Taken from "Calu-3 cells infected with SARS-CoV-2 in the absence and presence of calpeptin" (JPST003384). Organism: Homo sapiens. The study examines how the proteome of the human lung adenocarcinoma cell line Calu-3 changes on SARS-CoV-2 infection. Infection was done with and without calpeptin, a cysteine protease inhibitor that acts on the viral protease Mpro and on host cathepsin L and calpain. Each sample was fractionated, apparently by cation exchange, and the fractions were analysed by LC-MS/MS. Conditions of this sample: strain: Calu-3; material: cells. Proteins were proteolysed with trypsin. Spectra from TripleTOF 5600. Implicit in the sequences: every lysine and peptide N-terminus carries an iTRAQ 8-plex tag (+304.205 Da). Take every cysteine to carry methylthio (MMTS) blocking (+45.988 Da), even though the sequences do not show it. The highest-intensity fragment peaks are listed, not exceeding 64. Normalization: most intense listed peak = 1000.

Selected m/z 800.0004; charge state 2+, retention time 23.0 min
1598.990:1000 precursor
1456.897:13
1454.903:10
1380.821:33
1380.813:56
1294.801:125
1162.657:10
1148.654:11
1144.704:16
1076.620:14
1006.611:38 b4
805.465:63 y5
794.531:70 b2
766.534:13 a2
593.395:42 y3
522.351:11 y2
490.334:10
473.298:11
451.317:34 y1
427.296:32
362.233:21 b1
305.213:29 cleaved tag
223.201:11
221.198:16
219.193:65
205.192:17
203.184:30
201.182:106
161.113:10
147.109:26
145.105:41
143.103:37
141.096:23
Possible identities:
1. GKPDAAK, good
Modified residues: only the fixed ones | Elemental formula: C50[13C]21H123N18[15N]3O19 | Calculated monoisotopic mass: 1597.9920 Da | Explained intensity: 65% | Bond coverage: 5 of 6 | Protein: High mobility group protein B1 (HMGB1, P09429) | Organism: Homo sapiens | Neutral mass: 1597.986 Da